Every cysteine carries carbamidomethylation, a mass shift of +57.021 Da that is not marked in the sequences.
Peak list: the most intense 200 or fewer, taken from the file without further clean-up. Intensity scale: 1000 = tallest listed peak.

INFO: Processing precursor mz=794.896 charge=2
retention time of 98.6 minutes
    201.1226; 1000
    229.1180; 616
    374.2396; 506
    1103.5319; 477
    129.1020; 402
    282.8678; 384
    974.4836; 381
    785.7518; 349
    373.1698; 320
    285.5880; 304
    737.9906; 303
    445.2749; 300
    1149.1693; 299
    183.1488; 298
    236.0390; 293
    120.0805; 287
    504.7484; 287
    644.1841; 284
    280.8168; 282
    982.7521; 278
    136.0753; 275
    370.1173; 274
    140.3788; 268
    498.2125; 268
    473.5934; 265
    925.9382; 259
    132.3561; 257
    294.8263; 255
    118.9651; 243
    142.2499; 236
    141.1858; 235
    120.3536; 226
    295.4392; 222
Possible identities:
1. VEGSLEDWDLAVQK [0.90]
Molecular formula: C70H109N17O25
Calculated monoisotopic mass: 1587.7781 Da
Bonds covered: 6 of 13
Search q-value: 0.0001
Source protein: Spliceosome associated factor 3, U4/U6 recycling protein (SART3, A0A671X2E6)
Residues: 537-550
Protein's organism: Sparus aurata
Neutral mass: 1587.777 Da
Order not fixed by the main ion series: V1-E2, G3-S4, D7-L10, V12-K14
Peak assignments: {"129.1020": "y1-H2O", "201.1226": "a2", "229.1180": "b2", "373.1698": "b4", "374.2396": "y3", "445.2749": "y4", "974.4836": "y8", "1103.5319": "y9"}

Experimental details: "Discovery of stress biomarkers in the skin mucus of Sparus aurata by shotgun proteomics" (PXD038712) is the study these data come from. Species of origin: Sparus aurata. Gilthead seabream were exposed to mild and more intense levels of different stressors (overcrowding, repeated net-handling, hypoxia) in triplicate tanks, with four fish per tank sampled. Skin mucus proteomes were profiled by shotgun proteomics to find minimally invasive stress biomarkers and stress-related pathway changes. Sample conditions: material: skin mucus; treatment: hypoxia. Peptides were produced with trypsin as the protease. Mass spectrometer used: Q Exactive.